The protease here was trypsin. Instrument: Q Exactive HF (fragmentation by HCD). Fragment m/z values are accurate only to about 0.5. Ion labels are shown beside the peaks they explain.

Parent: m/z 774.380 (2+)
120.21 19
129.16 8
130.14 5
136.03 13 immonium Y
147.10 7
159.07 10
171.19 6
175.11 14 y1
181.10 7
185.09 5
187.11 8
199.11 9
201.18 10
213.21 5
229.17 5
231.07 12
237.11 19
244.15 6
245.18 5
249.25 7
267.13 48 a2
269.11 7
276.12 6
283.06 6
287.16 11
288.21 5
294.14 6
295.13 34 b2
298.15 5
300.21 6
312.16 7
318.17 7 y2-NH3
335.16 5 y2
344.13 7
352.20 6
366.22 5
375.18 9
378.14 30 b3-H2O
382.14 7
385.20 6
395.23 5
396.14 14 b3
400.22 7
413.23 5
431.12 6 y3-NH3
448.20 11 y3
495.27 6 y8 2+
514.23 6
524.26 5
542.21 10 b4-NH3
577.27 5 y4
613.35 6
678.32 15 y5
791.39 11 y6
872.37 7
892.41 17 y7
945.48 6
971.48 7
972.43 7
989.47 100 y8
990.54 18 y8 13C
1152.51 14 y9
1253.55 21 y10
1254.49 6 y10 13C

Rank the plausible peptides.
1) FFTYPTLTEIC(cam)R: near certain, 99%

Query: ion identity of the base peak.
For m/z 989.47, the assignment is y8: the last 8 residues (PTLTEICR), charge 1+.